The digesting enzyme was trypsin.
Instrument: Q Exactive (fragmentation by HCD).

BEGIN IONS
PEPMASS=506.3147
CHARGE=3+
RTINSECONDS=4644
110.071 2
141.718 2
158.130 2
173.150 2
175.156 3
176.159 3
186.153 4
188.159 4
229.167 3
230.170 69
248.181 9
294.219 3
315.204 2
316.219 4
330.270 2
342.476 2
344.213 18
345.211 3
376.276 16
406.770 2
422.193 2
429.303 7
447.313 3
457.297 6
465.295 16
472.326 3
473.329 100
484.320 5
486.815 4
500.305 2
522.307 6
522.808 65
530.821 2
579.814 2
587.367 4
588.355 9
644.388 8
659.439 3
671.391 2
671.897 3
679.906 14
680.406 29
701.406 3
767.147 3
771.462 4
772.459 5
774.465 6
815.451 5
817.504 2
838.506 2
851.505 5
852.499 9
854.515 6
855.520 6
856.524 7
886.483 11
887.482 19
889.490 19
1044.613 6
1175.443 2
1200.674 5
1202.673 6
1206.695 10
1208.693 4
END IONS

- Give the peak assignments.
  230.17 -> whole tag; 316.22 -> a1; 344.21 -> b1; 345.21 -> b1 isotope; 376.28 -> y1; 429.30 -> a2; 457.30 -> b2; 465.30 -> b4++; 473.33 -> y2; 522.31 -> y5-NH3++; 522.81 -> b5++; 530.82 -> y5++; 587.37 -> y6++; 588.36 -> y3; 701.41 -> internal IK[TMT6plex]DD; 1044.61 -> b5

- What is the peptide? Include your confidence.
  [TMT6plex]-NIK[TMT6plex]DDPK[TMT6plex]
Confidence in the match: 0.99

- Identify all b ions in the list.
  b1, b2, b4 and b5.

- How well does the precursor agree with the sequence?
  The theoretical value, m/z 506.3149, yields a relative error of -0.4 ppm.

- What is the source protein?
  Nebulin (Neb, A0A571BF58), residues 2562 to 2568.

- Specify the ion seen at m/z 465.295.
  The peak at m/z 465.295 is b4++: the first 4 residues (NIKD), charge 2+.